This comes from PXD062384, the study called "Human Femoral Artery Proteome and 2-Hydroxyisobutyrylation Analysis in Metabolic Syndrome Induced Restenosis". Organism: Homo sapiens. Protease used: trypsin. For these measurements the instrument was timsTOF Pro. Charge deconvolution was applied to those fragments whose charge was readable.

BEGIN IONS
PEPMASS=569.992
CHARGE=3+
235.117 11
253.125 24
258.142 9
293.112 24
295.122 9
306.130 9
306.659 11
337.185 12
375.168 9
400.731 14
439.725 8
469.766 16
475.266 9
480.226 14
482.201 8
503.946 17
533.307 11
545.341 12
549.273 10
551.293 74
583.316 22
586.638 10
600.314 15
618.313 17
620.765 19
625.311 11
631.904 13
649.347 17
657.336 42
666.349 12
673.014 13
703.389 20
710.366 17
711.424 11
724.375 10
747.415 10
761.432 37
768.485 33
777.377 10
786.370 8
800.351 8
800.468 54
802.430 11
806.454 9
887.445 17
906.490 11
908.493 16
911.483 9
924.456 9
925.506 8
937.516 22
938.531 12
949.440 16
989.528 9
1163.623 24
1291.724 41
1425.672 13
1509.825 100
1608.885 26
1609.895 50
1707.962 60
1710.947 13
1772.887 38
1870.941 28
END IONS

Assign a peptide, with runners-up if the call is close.
VVAFKPEHPGLWSIK (prob. 99%)

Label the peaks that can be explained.
533.307 (y4), 800.468 (y7), 400.731 (y7 2+), 937.516 (y8), 1163.623 (y10), 1291.724 (y11), 1509.825 (y13), 503.946 (y13 3+), 1608.885 (y14), 545.341 (b5), 908.493 (b8), 1707.962 (parent), 1609.895 (y14 13C)